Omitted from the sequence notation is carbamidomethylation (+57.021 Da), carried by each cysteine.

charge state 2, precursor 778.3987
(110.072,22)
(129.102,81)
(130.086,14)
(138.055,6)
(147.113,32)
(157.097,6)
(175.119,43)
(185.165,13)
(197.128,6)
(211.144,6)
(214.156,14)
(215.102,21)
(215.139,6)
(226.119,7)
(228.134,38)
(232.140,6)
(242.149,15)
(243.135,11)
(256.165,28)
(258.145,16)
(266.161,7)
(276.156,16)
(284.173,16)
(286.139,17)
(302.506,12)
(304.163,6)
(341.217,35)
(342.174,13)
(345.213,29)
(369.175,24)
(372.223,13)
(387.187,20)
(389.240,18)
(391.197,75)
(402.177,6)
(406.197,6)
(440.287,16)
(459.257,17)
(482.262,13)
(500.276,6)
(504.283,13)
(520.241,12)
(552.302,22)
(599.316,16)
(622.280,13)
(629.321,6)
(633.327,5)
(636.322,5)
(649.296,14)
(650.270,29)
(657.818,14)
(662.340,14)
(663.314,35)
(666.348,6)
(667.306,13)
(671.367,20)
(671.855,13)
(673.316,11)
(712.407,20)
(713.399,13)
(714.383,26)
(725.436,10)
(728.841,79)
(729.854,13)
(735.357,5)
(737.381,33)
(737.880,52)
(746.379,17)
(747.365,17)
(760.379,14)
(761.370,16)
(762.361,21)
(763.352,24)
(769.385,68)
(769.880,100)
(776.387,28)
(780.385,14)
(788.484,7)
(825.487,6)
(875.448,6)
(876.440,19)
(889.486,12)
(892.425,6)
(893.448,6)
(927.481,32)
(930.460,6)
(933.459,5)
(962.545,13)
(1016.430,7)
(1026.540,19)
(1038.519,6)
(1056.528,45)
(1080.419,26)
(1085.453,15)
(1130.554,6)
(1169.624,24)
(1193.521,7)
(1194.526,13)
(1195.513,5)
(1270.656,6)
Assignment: QLCQHIIGM(ox)NPTK
Conf.: fairly confident
Also possible: none close
Formula: C65H110N20O20S2
Calculated monoisotopic mass: 1554.7647 Da
Precursor mass error: +11.7 ppm
From protein: Elongation factor Ts, mitochondrial (100114209, A0A7M7H8T5)
Protein positions: 222-234
Measured neutral mass: 1554.783 Da
Peak annotations: y1 (147.11), y3 (345.21), y4 (459.26), y6 (663.31), y7 (776.39), y8 (889.49), y9 (1026.54), y11²⁺ (657.82), b2 (242.15), b3 (402.18), b5 (667.31), b6 (780.39), y1-H2O (129.10), y1-NH3 (130.09), y6-CH4SO (599.32), y8-CH4SO (825.49), y9-CH4SO (962.55), b5-H2O (649.30), b5-NH3 (650.27), b6-H2O (762.36), b6-NH3 (763.35), b7-H2O (875.45), b7-NH3 (876.44), b8-NH3 (933.46), b10-NH3 (1194.53), a2 (214.16), precursor-H2O²⁺ (769.39), precursor-NH3²⁺ (769.88), imm(H) (110.07)
Further peaks fit a co-eluting peptide: VDATIESDLAEKHK (2+), giving b2 (215.10), y2 (284.17), b3 (286.14), b4 (387.19), y9 (1056.53), y11 (1270.66)

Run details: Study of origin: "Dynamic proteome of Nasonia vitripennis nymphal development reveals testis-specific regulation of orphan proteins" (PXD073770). Sample origin: Nasonia vitripennis. Digestion enzyme: trypsin. Instrument | Q Exactive HF.